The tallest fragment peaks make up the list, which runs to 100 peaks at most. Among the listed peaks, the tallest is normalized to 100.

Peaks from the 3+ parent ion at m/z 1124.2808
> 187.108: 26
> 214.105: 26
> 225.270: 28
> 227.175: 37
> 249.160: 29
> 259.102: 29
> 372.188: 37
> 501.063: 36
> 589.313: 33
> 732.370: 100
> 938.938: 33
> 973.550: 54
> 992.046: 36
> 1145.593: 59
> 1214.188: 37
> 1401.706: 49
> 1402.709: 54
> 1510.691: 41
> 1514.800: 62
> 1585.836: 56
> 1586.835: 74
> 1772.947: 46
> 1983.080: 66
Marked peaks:
227.175 b2
259.102 int. NSG
372.188 int. INSG
732.370 y6
973.550 y8
1145.593 y10
1401.706 y12
1402.709 y12 M+1
1514.800 y13
1585.836 y14
1586.835 y14 M+1
Putative IDs:
1. LINSGLYSVLLESPLSVAIQQGDIKPEFSPR (0.60)
Precursor neutral mass: 3369.821 Da

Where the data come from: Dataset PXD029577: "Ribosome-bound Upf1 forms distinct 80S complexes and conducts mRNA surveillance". Organism: Saccharomyces cerevisiae. Experimental condition: method: Orbitrap Fusion Lumos, C-terminal FLAG tag dataset. Proteins were proteolysed with trypsin.